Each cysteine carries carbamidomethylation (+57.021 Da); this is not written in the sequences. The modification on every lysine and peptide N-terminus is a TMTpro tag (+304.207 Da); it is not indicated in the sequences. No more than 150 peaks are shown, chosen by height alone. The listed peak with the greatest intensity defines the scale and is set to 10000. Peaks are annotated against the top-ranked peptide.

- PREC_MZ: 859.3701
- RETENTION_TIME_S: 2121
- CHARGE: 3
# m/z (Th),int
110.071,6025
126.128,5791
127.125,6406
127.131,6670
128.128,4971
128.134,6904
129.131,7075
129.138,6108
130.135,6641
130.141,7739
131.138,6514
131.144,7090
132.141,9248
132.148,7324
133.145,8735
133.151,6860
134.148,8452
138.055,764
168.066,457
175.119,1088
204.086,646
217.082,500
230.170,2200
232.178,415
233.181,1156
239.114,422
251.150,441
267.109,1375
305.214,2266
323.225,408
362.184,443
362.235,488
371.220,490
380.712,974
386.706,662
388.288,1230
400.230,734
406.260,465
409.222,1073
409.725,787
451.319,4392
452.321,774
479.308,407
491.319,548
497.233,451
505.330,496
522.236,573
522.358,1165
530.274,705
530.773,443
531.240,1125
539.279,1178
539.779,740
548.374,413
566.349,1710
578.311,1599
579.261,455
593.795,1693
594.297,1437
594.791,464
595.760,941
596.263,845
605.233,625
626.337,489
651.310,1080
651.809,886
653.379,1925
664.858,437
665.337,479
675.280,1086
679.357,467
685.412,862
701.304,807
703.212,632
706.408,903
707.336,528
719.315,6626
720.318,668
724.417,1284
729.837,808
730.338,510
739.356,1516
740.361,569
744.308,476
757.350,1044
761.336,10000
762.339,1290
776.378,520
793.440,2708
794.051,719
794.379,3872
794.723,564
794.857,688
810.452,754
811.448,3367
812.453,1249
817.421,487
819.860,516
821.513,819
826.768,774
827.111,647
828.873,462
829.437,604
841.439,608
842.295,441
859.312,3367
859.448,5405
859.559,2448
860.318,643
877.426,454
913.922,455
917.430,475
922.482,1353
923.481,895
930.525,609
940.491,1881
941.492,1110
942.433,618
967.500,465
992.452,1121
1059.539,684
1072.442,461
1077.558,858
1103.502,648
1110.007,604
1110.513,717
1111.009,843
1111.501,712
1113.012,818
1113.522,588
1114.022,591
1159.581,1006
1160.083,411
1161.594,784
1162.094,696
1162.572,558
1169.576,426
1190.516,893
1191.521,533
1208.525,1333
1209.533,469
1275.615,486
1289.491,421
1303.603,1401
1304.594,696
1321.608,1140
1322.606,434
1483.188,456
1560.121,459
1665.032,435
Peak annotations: 451.319 y1 +K, 566.349 y2 +D, 653.379 y3 +S, 724.417 y4 +A, 579.261 y7++ +HES(+79.97), 362.235 b1 +G, 578.311 b3 +SE, 679.357 b4 +T, 794.379 b5 +D, 706.408 y4-H2O, 793.440 y5-H3PO4, 922.482 y6-H3PO4, 1059.539 y7-H3PO4, 530.274 y7-H3PO4++, 776.378 b5-H2O, 877.426 b6-H2O, 992.452 b7-H2O, 1208.525 b9-H3PO4, 1321.608 b10-H3PO4, 729.837 b11-H3PO4++, 110.071 imm H, 305.214 tag ion, 126.128 reporter, 127.125 reporter, 127.131 reporter, 128.128 reporter, 128.134 reporter, 129.131 reporter, 129.138 reporter, 130.135 reporter, 130.141 reporter, 131.138 reporter, 131.144 reporter, 132.141 reporter, 132.148 reporter, 133.145 reporter, 133.151 reporter, 134.148 reporter, 452.321 y1 isotope, 530.773 y7-H3PO4++ isotope, 730.338 b11-H3PO4++ isotope, 923.481 y6-H3PO4 isotope, 1209.533 b9-H3PO4 isotope, 1322.606 b10-H3PO4 isotope
Best hit: GSETDTDS(+79.97)EIHES(+79.97)ASDK - favoured, 70%; or GSETDT(+79.97)DSEIHES(+79.97)ASDK - outside chance, 30%
From protein: Protein PRRC2C (PRRC2C, Q9Y520); Location: 1262-1278; Observed mass: 2575.088 Da

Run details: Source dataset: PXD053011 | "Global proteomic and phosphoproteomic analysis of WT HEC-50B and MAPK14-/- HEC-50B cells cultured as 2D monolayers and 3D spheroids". Taxonomy: Homo sapiens. Conditions of this sample: strain: HEC-50B; material: cells; time: 12 days culture; extract: phosphopeptides (Fe-NTA enrichment); mixed conditions: wild type and MAPK14 knockout, 2D monolayer and 3D spheroid; fraction: 2. Proteins were subjected to digestion with trypsin. Acquisition details: instrument Orbitrap Exploris 480, fragmentation HCD.